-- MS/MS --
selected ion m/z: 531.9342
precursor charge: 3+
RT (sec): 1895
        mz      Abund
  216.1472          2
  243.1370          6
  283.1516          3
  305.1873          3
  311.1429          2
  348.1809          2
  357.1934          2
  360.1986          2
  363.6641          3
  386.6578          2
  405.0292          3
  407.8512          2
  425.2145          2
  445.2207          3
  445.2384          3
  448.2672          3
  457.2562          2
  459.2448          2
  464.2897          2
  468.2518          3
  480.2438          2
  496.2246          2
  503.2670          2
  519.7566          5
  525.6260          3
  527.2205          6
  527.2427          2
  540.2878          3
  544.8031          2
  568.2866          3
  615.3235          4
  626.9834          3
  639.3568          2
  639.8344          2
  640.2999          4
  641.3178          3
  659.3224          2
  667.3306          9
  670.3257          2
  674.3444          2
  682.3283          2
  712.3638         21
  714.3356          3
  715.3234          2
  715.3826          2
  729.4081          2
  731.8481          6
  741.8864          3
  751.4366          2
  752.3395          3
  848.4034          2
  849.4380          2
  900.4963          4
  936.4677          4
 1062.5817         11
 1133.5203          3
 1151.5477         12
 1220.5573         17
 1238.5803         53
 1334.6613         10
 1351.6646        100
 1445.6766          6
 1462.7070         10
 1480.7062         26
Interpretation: LEISNTSHPFYTGK [0.99]
Formula: C72H108N18O23; Share of listed intensity explained: 71%; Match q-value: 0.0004; Precursor neutral mass: 1592.781 Da
Matched peaks: 243.1370 is b2 | 305.1873 is y3 | 311.1429 is internal-FY | 348.1809 is y6-NH3 2+ | 425.2145 is y7 2+ | 468.2518 is y4 | 615.3235 is y5 | 641.3178 is b6-NH3 | 667.3306 is y12-H2O 2+ | 712.3638 is y6 | 731.8481 is y13-H2O 2+ | 849.4380 is y7 | 936.4677 is y8 | 1133.5203 is y10-H2O | 1151.5477 is y10 | 1220.5573 is y11-H2O | 1238.5803 is y11 | 1334.6613 is y12-NH3 | 1351.6646 is y12 | 1462.7070 is y13-H2O | 1480.7062 is y13

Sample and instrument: For digestion, trypsin was used. The experiment used timsTOF Pro as its mass spectrometer.